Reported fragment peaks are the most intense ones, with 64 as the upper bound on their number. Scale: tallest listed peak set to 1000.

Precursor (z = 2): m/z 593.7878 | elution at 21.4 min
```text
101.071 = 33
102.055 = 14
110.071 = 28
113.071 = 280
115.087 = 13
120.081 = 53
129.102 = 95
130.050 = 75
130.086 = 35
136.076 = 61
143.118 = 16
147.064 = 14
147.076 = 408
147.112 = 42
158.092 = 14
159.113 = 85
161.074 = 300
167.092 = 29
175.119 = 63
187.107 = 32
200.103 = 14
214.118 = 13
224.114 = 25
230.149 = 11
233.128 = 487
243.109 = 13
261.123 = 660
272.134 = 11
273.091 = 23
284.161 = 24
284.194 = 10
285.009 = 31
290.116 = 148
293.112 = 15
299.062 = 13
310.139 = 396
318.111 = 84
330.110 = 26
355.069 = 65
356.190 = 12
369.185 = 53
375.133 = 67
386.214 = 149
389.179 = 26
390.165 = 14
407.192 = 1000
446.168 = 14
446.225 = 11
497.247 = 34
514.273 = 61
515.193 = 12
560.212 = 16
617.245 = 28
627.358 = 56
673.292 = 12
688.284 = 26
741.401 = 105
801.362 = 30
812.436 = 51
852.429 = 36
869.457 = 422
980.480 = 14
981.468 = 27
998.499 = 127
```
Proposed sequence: [Carbamidomethyl]-MEGANIQPNR, probability 75% / M[Carbamidomethyl]EGANIQPNR, probability 10%
Too few site-determining ions to place the modification firmly.
Source protein: Leucine-rich PPR motif-containing protein, mitochondrial (Lrpprc, Q6PB66)
Protein's organism: Mus musculus
Peaks accounted for for the leading candidate:
y(1)	175.12
y(3)	386.21
y(4)	514.27
y(5)	627.36
y(6)	741.40
y(7)	812.44
y(8)	869.46
y(9)	998.50
b(2)	318.11
b(3)	375.13
b(4)	446.17
b(5)	560.21
b(6)	673.29
b(7)	801.36
y(1)-NH3	158.09
y(2)-NH3	272.13
y(3)-NH3	369.19
y(4)-NH3	497.25
y(8)-NH3	852.43
y(9)-H2O	980.48
y(9)-NH3	981.47
a(1)	161.07
a(2)	290.12
int GAN	243.11
int NIQ	356.19
imm(Q)	101.07
imm(E)	102.06

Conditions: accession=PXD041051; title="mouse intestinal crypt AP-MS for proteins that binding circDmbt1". In terms of species, the sample is from Mus musculus. Conditions of this sample: material: intestinal crypt protein extract; treatment: circDmbt1 RNA probe pull-down; extract: biotin RNA probe pull-down eluate. The protease used was trypsin. These are HCD spectra acquired on Q Exactive.